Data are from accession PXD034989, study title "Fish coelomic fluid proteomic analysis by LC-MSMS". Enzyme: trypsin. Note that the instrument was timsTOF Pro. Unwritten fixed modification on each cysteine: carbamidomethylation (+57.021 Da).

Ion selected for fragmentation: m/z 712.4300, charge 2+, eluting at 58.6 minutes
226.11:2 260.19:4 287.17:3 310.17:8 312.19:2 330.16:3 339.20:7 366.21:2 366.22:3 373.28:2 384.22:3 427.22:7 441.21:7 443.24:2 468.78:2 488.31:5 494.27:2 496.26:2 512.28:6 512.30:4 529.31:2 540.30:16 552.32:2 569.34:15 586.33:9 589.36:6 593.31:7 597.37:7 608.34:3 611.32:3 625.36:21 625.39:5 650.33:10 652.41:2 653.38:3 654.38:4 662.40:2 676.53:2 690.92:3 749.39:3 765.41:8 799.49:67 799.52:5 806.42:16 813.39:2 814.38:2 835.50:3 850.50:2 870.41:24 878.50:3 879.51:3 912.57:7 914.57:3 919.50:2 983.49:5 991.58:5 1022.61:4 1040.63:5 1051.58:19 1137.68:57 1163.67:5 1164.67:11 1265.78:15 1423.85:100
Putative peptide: TGKPQIPITDLLK (0.50); TGKPQIPITDLIK (0.50)
These differ only by I and L, which have the same mass.
Peak assignments (first sequence): 260.19: y2 | 287.17: b3 | 312.19: int. PIT | 330.16: int. ITD | 339.20: int. PQI | 366.21: b4-H2O | 373.28: y3 | 384.22: b4 | 427.22: int. PITD | 443.24: int. ITDL | 468.78: b9²⁺ | 488.31: y4 | 494.27: b5-H2O | 512.28: b5 | 512.30: y9-NH3²⁺ | 540.30: int. PITDL | 569.34: y10²⁺ | 589.36: y5 | 597.37: a6 | 608.34: b6-NH3 | 625.36: b6 | 653.38: y12-NH3²⁺ | 799.49: y7 | 835.50: b8 | 912.57: y8 | 919.50: b9-NH3 | 1022.61: y9-H2O | 1040.63: y9 | 1051.58: b10 | 1137.68: y10 | 1164.67: b11 | 1265.78: y11 | 1423.85: prec